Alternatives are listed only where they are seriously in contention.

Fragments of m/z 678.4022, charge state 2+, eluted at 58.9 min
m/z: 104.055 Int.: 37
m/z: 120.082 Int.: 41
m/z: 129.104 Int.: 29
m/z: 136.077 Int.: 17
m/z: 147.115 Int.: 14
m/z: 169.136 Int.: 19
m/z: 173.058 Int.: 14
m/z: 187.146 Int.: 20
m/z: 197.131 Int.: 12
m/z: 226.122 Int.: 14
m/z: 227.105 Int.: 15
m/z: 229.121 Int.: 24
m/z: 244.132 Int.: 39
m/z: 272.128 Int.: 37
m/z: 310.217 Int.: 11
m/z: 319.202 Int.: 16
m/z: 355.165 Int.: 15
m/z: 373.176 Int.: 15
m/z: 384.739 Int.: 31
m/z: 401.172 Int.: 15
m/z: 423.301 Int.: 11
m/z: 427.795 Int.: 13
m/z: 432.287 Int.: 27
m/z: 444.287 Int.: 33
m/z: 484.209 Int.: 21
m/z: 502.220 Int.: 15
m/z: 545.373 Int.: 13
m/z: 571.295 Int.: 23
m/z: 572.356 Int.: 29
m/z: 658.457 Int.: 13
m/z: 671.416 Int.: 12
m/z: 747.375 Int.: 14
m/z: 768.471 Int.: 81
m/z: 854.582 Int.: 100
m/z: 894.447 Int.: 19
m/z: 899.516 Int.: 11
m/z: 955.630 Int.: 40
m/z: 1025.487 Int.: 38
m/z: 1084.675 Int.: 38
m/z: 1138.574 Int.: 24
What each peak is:
147.115: y1 +K
319.202: y3 +TA
432.287: y4 +L
545.373: y5 +I
658.457: y6 +L
854.582: y8 +PV
427.795: y8++
955.630: y9 +T
1084.675: y10 +E
173.058: b2 +N(deam)G
272.128: b3 +V
401.172: b4 +E
502.220: b5 +T
129.104: y1-H2O
484.209: b5-H2O
244.132: a3
373.176: a4
169.136: int PV-CO
197.131: int PV
229.121: int VE
310.217: int PVL
423.301: int PVLI
Candidates:
#1 N(deam)GVETPVLILTAK (98%)
Calculated mass: 1354.7708 Da
Intensity explained: 53%
Source protein: Response regulator transcription factor (KII88_08830, A0AB35G0X4)
Location: 72-84

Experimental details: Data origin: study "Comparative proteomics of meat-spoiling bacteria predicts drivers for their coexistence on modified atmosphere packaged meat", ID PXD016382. Recorded for this sample: material: bacterial cells; medium: meat simulation medium; time: exponential growth phase. Proteolytic enzyme: trypsin. Acquired on Q Exactive HF-X with HCD.